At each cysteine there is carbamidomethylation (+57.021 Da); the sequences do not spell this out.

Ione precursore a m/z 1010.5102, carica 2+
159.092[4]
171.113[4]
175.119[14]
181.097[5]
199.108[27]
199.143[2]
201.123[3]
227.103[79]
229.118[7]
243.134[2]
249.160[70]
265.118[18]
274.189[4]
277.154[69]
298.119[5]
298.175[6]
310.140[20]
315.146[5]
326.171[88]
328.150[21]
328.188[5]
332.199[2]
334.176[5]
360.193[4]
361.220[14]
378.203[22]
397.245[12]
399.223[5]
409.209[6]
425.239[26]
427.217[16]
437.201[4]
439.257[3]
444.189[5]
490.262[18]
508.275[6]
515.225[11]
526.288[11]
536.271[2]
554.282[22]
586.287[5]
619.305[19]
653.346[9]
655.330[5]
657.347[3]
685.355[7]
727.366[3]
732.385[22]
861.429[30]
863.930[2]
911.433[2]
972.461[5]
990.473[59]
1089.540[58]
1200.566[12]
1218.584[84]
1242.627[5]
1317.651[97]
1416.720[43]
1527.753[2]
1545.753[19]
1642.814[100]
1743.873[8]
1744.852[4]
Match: IYTPEVVEVEELEESVR [firm, 99%]
Modifications: none | Calculated mass: 2019.0048 Da | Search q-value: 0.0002 | Organism: Verticillium dahliae | Precursor neutral mass: 2019.006 Da
Peak assignments:
1642.814 y(14)
1317.651 y(11)
326.171 int(PEV)
1218.584 y(10)
227.103 int(PE)
249.160 a(2)
277.154 b(2)
990.473 y(8)
1089.540 y(9)
1416.720 y(12)
861.429 y(7)
199.108 int(TP)
425.239 int(PEVV)
732.385 y(6)
378.203 b(3)
554.282 int(PEVVE)
328.150 int(TPE)
310.140 int(TPE-H2O)
619.305 y(5)
1545.753 y(13)
265.118 int(YT)
490.262 y(4)
427.217 int(TPEV)
175.119 y(1)
361.220 y(3)
1200.566 y(10)-H2O
653.346 int(PEVVEV)
1743.873 y(15)
685.355 b(6)-H2O
229.118 int(EV)
586.287 b(5)-H2O
181.097 int(TP-H2O)
972.461 y(8)-H2O
328.188 int(EVV)
274.189 y(2)
360.193 b(3)-H2O
171.113 int(TP-CO)
201.123 int(EV-CO)
1527.753 y(13)-H2O
243.134 int(EL)
863.930 y(15)-NH3++
536.271 y(9)-H2O++
199.143 int(VV)

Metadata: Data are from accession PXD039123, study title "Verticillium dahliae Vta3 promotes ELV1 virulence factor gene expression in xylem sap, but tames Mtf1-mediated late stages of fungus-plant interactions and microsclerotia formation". Sample organism: Verticillium dahliae JR2. Recorded for this sample: strain: JR2; material: mycelium; medium: potato dextrose medium; time: 5 days growth; extract: GFP-Trap pull-down eluate. The protease used was trypsin. Instrument: Q Exactive HF. Peaks come from MaxQuant's processed lists, in which most multiply charged fragments are given as 1+.